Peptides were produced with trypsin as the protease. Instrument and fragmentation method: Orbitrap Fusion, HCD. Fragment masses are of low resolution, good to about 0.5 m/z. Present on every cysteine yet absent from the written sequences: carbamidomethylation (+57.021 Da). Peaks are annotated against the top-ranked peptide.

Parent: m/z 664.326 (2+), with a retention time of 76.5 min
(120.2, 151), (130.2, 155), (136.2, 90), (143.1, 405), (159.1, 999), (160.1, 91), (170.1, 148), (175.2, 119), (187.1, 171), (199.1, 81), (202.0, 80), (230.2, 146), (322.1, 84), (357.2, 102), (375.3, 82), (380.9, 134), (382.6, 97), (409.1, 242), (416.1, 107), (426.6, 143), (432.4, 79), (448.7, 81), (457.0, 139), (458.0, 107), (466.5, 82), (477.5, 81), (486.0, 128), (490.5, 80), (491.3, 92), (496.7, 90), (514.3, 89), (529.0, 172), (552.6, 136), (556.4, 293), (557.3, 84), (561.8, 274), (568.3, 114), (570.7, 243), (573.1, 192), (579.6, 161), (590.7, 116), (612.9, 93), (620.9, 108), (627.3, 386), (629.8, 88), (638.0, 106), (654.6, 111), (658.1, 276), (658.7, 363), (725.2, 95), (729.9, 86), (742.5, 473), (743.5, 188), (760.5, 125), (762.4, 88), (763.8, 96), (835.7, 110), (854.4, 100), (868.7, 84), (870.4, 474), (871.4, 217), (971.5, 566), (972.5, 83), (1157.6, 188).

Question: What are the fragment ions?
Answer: 175.2 -> y1 +R | 322.1 -> y2 +F | 556.4 -> y4 +FS | 627.3 -> y5 +A | 742.5 -> y6 +D | 870.4 -> y7 +Q | 971.5 -> y8 +T | 1157.6 -> y9 +W | 357.2 -> b3 +GIW | 568.3 -> b5-H2O | 143.1 -> a2 | 120.2 -> Imm-F | 159.1 -> Imm-W | 557.3 -> y4 M+1 | 743.5 -> y6 M+1 | 871.4 -> y7 M+1 | 972.5 -> y8 M+1

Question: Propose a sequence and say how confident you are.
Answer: GIWTQDAFSFR
Confidence in the match: 99%

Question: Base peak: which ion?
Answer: At m/z 159.1 the ion is Imm-W, which denotes the immonium ion of tryptophan.

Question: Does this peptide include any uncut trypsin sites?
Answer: No missed cleavages.

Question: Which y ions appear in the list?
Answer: y1, y2, y4, y5, y6, y7, y8 and y9.